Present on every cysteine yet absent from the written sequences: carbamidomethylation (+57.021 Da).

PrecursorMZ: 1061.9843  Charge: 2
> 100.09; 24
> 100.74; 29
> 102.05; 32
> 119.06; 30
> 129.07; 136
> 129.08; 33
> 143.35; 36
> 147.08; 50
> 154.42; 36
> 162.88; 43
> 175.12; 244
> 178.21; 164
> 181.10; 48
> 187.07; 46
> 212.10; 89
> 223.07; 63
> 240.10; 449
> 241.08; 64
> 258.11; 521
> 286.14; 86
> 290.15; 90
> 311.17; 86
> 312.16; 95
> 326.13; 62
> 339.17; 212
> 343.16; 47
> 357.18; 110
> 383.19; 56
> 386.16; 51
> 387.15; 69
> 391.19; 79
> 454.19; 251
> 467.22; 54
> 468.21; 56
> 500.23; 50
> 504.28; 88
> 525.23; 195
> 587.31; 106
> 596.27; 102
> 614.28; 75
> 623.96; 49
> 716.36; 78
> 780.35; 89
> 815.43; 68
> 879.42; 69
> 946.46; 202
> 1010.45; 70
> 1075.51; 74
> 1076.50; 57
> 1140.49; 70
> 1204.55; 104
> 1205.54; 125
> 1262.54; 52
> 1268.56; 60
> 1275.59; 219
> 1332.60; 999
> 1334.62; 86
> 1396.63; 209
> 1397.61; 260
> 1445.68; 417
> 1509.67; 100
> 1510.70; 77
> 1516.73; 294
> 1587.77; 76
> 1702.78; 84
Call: EQVDAALGAEEMVEM[+15.9949]LTDR
Posterior probability: 0.98
Modifications: oxidation on M15; Theoretical neutral mass: 2121.9558 Da; Precursor error: -0.8 ppm; Share of listed intensity explained: 68%; Bonds covered: 12 of 18; Measured neutral mass: 2121.954 Da; Residues the ladder does not order: E1-Q2, D4-A6, G8-A9, E14-M15
Marked peaks: y1 = 175.12, y2 = 290.15, y3 = 391.19, y4 = 504.28, y6 = 780.35, y7 = 879.42, y8 = 1010.45, y10 = 1268.56, y12 = 1396.63, y13 = 1509.67, b2 = 258.11, b3 = 357.18, b6 = 614.28, y5-CH4SO = 587.31, y6-CH4SO = 716.36, y7-CH4SO = 815.43, y8-CH4SO = 946.46, y9-CH4SO = 1075.51, y10-CH4SO = 1204.55, y11-CH4SO = 1275.59, y12-CH4SO = 1332.60, y14-CH4SO = 1516.73, y15-CH4SO = 1587.77, b2-H2O = 240.10, b2-NH3 = 241.08, b3-H2O = 339.17, b4-H2O = 454.19, b5-H2O = 525.23, b6-H2O = 596.27, a1 = 102.05, VDA internal = 286.14, QVD internal = 343.16, GAEE internal = 387.15

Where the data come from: Peptides were produced with trypsin as the protease. Mass spectrometer used: Orbitrap Fusion Lumos.